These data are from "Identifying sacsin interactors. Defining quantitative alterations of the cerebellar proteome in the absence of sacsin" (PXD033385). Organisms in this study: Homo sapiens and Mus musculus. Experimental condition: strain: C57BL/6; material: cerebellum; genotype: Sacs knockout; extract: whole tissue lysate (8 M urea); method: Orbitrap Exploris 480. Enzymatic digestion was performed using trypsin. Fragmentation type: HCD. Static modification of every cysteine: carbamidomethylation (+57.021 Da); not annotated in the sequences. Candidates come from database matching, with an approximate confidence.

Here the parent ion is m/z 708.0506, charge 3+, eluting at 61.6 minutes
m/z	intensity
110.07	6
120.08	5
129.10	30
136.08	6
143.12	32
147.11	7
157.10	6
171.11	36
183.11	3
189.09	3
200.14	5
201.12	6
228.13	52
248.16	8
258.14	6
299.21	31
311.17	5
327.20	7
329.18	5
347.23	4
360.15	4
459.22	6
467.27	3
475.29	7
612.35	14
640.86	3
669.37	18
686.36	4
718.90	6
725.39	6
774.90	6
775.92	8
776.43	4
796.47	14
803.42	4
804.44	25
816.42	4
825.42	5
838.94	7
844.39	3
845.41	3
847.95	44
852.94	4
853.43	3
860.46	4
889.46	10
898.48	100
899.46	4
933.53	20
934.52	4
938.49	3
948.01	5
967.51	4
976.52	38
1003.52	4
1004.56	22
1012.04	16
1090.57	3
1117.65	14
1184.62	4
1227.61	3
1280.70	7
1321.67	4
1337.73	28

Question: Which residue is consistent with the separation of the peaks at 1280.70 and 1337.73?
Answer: Gap of 57.03 observed, consistent with residue mass 57.02 for glycine (G).

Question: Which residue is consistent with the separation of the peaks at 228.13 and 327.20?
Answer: The gap equals 99.07 and corresponds to valine (V), which has a residue mass of 99.07.

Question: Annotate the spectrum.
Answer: 147.11 (y1+); 248.16 (y2+); 347.23 (y3+); 475.29 (y4+); 612.35 (y5+); 796.47 (y7+); 933.53 (y8+); 467.27 (y8++); 1004.56 (y9+); 1117.65 (y10+); 1280.70 (y11+); 640.86 (y11++); 1337.73 (y12+); 669.37 (y12++); 718.90 (y13++); 775.92 (y14++); 804.44 (y15++); 847.95 (y16++); 898.48 (y17++); 948.01 (y18++); 976.52 (y19++); 1012.04 (y20++); 171.11 (b2+); 228.13 (b3+); 327.20 (b4+); 129.10 (y1-H2O+); 838.94 (y16-H2O++); 889.46 (y17-H2O++); 967.51 (y19-H2O++); 1003.52 (y20-NH3++); 143.12 (a2+); 200.14 (a3+); 299.21 (a4+); 157.10 (internal GV); 183.11 (internal VT-H2O); 189.09 (internal TS); 201.12 (internal VT); 258.14 (internal GVT); 311.17 (internal QVT-H2O); 329.18 (internal QVT); 360.15 (internal TSGN); 110.07 (immonium H); 136.08 (immonium Y)

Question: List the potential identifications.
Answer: VAGVTSGNVGYLAHAIHQVTK, probability 0.99

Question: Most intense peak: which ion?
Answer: m/z 898.48, ion y17++, the last 17 residues (TSGNVGYLAHAIHQVTK), charge 2+.

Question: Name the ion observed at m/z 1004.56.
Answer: m/z 1004.56: y9+, the last 9 residues (AHAIHQVTK), charge 1+.